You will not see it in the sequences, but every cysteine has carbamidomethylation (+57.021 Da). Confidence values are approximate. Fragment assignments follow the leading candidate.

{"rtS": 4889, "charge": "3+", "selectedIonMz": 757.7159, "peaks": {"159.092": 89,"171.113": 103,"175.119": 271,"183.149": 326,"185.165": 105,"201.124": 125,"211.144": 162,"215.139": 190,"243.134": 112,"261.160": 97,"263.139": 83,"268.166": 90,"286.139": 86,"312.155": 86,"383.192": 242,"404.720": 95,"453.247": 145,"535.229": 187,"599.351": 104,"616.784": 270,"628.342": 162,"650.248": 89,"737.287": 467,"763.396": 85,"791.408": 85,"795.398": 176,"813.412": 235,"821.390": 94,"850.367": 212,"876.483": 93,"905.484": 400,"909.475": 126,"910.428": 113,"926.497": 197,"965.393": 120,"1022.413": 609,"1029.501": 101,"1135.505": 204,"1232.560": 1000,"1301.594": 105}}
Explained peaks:
m/z 171.113: int LG
m/z 175.119: y1
m/z 183.149: int LP-28
m/z 201.124: int SI
m/z 211.144: int LP
m/z 215.139: a2
m/z 243.134: b2
m/z 268.166: int PLG
m/z 286.139: int LGN[Deamidated]
m/z 312.155: b3-18
m/z 383.192: int PLGN[Deamidated]
m/z 535.229: y4
m/z 616.784: y11^2+
m/z 737.287: y6
m/z 795.398: b7-18
m/z 813.412: b7
m/z 850.367: y7
m/z 909.475: b8-17
m/z 926.497: b8
m/z 965.393: y8
m/z 1022.413: y9
m/z 1135.505: y10
m/z 1232.560: y11
Assignment: IESINQQLLPLGN[Deamidated]ISDNMDR (secure)
Molecular formula: C95H159N27O35S
Monoisotopic mass: 2270.1213 Da
Mass error: +2.0 ppm
Share of listed intensity explained: 73%
Cleavages seen: 11 of 19
Stretches of unproven order: I1-E2, S3-Q7, S15-D16, N17-D19

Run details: Organism(s): Homo sapiens. The sample: material: lung tissue; clinical group: adjacent non-malignant lung tissue; method: nanoLC-MS/MS, Q Exactive Plus, data-dependent, label-free. Protease for the digest: trypsin. How were the ions fragmented? By HCD.